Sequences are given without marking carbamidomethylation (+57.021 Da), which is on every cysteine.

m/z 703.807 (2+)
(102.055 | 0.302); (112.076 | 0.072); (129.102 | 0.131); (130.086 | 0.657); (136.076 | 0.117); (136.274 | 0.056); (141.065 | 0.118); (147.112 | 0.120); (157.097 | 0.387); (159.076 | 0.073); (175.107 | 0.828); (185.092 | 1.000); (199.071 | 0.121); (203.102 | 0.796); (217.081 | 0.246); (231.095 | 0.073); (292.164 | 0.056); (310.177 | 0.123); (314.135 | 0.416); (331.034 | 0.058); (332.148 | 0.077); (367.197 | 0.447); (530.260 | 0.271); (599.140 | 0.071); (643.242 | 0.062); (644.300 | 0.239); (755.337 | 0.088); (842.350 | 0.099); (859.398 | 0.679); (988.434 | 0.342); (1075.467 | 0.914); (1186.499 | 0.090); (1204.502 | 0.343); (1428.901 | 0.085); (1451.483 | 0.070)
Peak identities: {"102.055": "E immonium", "129.102": "y1-H2O", "130.086": "y1-NH3", "136.076": "Y immonium", "147.112": "y1", "175.107": "a2", "185.092": "b2-H2O", "199.071": "int. ES-H2O", "203.102": "b2", "217.081": "int. ES", "292.164": "y2-H2O", "310.177": "y2", "314.135": "b3-H2O", "332.148": "b3", "367.197": "y3", "530.260": "y4", "644.300": "y5", "755.337": "y6-NH3", "859.398": "y7", "988.434": "y8", "1075.467": "y9", "1186.499": "y10-H2O", "1204.502": "y10"}
Leading candidate: TTESESQNYGYK (99%)
Mods: none; Elemental formula: C59H87N15O25; Bonds covered: 9 of 11; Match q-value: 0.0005; Cleavage: one end was not made by the enzyme; Order taken from the database: S6-Q7

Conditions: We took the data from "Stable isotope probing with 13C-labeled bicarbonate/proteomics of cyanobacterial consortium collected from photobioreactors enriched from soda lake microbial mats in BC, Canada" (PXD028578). The sample analysed here came from Phormidium sp. OSCR. Cell pellets lysed in SDT buffer with bead beating and heating; FASP tryptic digestion; nanoLC on 50 cm PepMap C18 column, 260 min gradient, Q Exactive Plus Orbitrap; 13C/12C of peptides by Calis-p. The sample: material: cell pellet; treatment: 13C-bicarbonate (2% 13C); setting: stirred photobioreactor, 16:8 h light:dark. Enzyme: trypsin. How were the ions fragmented? By HCD.